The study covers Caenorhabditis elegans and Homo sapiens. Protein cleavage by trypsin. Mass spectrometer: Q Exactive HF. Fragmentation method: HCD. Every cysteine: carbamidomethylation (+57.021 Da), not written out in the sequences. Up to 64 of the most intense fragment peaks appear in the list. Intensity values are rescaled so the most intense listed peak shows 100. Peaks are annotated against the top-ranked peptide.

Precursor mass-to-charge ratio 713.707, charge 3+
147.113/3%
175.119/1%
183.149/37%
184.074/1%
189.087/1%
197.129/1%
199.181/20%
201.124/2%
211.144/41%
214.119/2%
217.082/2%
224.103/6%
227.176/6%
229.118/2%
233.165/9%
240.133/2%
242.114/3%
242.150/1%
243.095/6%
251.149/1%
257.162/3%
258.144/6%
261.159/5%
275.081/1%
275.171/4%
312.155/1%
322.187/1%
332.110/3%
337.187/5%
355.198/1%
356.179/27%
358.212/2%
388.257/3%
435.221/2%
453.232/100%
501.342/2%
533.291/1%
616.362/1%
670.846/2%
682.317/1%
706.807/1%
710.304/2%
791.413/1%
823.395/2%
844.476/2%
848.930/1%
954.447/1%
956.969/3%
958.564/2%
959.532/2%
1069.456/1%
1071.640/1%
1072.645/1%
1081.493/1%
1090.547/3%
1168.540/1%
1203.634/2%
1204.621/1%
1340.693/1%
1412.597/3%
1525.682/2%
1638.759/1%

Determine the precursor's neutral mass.
Using (m/z − 1.00728) × 3, the mass is 2138.099 Da.

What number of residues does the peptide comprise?
It has 19 residues.

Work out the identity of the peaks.
* 147.113 = y1
* 199.181 = a2
* 227.176 = b2
* 257.162 = y2-18
* 258.144 = y2-17
* 275.171 = y2
* 388.257 = y3
* 501.342 = y4
* 616.362 = y5
* 670.846 = y11^2
* 791.413 = y14^2
* 844.476 = y7
* 848.930 = y15^2
* 956.969 = y17^2
* 1090.547 = y9
* 1203.634 = y10
* 1340.693 = y11
* 1638.759 = b15

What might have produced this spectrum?
LLSEDLGAHLMDVEDLLQK
Assignment confidence: secure
Not ruled out: none

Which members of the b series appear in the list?
b2 and b15.

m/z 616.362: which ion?
m/z 616.362 corresponds to y5, i.e. the last 5 residues (DLLQK), charge 1+.

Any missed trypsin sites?
No, none.